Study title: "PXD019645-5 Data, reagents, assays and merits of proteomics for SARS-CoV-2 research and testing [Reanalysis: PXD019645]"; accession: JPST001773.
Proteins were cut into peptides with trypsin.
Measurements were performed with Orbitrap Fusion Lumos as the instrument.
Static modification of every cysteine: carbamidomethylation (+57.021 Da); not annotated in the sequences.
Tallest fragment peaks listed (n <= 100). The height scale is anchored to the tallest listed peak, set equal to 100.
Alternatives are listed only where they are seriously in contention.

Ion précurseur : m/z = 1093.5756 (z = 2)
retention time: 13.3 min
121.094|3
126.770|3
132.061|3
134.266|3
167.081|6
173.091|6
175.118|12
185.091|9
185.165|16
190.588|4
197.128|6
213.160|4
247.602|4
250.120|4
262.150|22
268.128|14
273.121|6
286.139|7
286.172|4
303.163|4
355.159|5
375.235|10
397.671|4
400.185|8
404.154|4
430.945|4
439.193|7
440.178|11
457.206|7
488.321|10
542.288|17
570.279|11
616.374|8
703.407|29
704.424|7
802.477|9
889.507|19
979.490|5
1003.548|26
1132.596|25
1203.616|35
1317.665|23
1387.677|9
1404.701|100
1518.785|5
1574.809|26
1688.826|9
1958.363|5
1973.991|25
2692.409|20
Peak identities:
175.118,y1
262.150,y2
375.235,y3
488.321,y4
616.374,y5
703.407,y6
802.477,y7
889.507,y8
1003.548,y9
1132.596,y10
1203.616,y11
1317.665,y12
1404.701,y13
1574.809,y15
1688.826,y16
1973.991,y19
213.160,b2
1387.677,y13-NH3
185.165,a2
167.081,int PS-H2O
185.091,int PS
197.128,int VP
268.128,int PST-H2O
286.139,int PST
Sequence: IVPSTNGISNAENSVSQLISR
Assignment confidence: 99%
Formula: C91H156N28O34
Calculated mass: 2185.1339 Da
Precursor error: +1.3 ppm
Explained intensity: 74%
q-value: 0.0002
Order not shown by the fragments: I1-V2, P3-T5, G7-I8